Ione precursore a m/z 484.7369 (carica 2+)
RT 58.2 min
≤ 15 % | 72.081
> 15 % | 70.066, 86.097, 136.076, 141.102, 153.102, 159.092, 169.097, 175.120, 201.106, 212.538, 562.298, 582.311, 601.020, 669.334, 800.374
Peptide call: APMSYPFR - 99%
Chemical formula: C45H65N11O11S; Precursor error: +0.7 ppm; Explained intensity: 69%; Cleavages seen: 4 of 7; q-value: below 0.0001; From protein: 4-aminobutyrate aminotransferase (gabT, A0A4Y4B4Y3); Protein positions: 198-205
Labelled peaks:
- 70.066: P immonium
- 136.076: Y immonium
- 141.102: a2
- 169.097: b2
- 175.120: y1
- 582.311: y4
- 669.334: y5
- 800.374: y6

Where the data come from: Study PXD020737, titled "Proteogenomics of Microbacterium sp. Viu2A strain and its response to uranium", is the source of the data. The sample was prepared from Microbacterium sp. Digestion protease: trypsin. For these measurements the instrument was Q Exactive HF.